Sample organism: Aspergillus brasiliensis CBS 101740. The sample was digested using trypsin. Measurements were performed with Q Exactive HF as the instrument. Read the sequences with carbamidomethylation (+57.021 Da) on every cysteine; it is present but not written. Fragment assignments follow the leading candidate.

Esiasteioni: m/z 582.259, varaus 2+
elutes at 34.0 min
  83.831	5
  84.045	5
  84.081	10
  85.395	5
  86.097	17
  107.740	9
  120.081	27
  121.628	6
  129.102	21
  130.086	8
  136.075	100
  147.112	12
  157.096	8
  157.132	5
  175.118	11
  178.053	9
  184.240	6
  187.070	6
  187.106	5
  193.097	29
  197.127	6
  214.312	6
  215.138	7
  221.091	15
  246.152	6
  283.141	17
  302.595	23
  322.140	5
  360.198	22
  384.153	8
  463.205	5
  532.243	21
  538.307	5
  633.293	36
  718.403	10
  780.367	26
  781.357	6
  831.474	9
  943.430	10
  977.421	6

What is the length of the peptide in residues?
Its length is 11 residues.

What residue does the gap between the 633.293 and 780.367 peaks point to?
Taking the difference yields 147.074, in agreement with phenylalanine (F), residue mass 147.068.

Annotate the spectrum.
175.118 -> y1, 360.198 -> y4, 532.243 -> y6, 633.293 -> y7, 780.367 -> y8, 943.430 -> y9, 221.091 -> b2, 384.153 -> b3, 463.205 -> y9-H2O²⁺, 193.097 -> a2, 120.081 -> F immonium, 136.075 -> Y immonium

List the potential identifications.
GYYFTGDGAGR
Confidence: confident
Lower-ranked matches: -

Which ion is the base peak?
m/z 136.075 is identified as Y immonium, representing the immonium ion of tyrosine.

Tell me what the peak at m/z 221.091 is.
You are looking at b2 at m/z 221.091, which corresponds to the first 2 residues (GY), charge 1+.

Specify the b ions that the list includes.
b2 and b3.

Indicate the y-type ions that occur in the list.
y1, y4, y6, y7, y8 and y9.